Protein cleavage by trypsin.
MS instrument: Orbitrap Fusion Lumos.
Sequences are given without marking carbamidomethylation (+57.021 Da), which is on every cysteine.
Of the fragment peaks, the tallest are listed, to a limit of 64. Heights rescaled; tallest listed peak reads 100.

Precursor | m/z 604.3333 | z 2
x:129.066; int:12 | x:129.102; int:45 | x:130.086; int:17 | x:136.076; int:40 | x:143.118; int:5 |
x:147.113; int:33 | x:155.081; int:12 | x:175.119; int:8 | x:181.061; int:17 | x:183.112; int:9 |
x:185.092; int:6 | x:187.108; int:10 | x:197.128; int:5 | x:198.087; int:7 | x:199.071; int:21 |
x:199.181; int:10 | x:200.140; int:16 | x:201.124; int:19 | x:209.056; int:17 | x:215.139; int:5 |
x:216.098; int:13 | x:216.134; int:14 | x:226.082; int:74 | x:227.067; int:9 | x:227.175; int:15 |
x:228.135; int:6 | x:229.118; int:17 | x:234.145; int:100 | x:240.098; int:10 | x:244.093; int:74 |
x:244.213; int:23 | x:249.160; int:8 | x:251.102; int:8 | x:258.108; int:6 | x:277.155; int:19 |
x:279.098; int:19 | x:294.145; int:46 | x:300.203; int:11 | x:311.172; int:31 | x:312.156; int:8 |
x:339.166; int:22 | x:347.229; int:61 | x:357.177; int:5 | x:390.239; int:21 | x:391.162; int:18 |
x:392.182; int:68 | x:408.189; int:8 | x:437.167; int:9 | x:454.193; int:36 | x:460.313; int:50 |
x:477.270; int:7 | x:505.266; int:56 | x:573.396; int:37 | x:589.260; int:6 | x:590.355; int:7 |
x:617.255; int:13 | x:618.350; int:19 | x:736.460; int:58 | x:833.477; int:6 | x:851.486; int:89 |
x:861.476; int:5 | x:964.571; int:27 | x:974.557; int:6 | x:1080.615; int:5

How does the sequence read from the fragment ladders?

Charge 2+ and m/z 604.3333 put the neutral mass of the precursor at 1206.652 Da.

From the C-terminus, the y series, with water plus one proton (19.018) as its origin:
y1 147.113: +128.095 = K
y2 234.145: +87.032 = S
y3 347.229: +113.084 = L/I
y4 460.313: +113.084 = L/I
y5 573.396: +113.083 = L/I
y6 736.460: +163.064 = Y
y7 851.486: +115.026 = D
y8 964.571: +113.085 = L/I
Intact peptide (MH+) less the final y ion: 243.09 = maybe D + Q, or E + N, or G + W; order not shown

b ions in order from the N-terminus, measured from a proton (1.007):
b2 244.093: +243.086 = maybe D + Q, or E + N, or G + W; order not shown
b3 357.177: +113.084 = L/I

These steps get as far as <243.086>LDYLLLSK, leaving the gaps open. L stands for leucine or isoleucine, which have the same mass.

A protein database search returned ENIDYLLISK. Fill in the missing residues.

243.086: EN, 243.086 by calculation
The peptide's calculated mass is 1206.650 Da.

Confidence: confident, 99%
Peak assignments: y1 at 147.113, y2 at 234.145, y3 at 347.229, y4 at 460.313, y5 at 573.396, y6 at 736.460, y7 at 851.486, y8 at 964.571, b2 at 244.093, b3 at 357.177, y1-H2O at 129.102, y1-NH3 at 130.086, y2-H2O at 216.134, y7-H2O at 833.477, b2-H2O at 226.082, b2-NH3 at 227.067, b3-H2O at 339.166, b4-H2O at 454.193, b5-H2O at 617.255, a2 at 216.098, internal IS-H2O at 183.112, internal LL-CO at 199.181, internal NI-CO at 200.140, internal IS at 201.124, internal LL at 227.175, internal NI at 228.135, internal ID at 229.118, internal YL-CO at 249.160, internal DY-CO at 251.102, internal YL at 277.155, internal DY at 279.098, internal YLL at 390.239, internal IDY at 392.182, internal IDYL at 505.266, immonium Y at 136.076